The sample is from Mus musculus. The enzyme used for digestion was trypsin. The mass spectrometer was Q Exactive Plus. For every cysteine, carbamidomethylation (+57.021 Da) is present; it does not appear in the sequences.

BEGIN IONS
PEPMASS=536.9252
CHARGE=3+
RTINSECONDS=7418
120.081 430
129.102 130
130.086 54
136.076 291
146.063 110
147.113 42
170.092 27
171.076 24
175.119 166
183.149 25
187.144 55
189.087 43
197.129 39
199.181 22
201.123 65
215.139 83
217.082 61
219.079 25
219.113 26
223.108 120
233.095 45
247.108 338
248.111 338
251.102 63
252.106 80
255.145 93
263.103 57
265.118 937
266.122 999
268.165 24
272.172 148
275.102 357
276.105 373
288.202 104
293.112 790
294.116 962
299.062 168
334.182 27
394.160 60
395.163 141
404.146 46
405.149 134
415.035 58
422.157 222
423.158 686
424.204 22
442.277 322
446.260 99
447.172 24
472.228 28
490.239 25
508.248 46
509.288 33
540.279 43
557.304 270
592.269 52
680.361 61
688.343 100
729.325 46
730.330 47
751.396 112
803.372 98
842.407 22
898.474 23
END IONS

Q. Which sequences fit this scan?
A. LTSEEVFDMDGIPR 0.99

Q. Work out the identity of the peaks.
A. 120.081 Imm-F | 442.277 y4 | 557.304 y5 | 175.119 y1 | 272.172 y2 | 688.343 y6 | 803.372 y7 | 255.145 y2-17 | 215.139 b2 | 187.144 a2 | 540.279 y5-17 | 197.129 b2-18

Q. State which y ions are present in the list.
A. y1, y2, y4, y5, y6 and y7.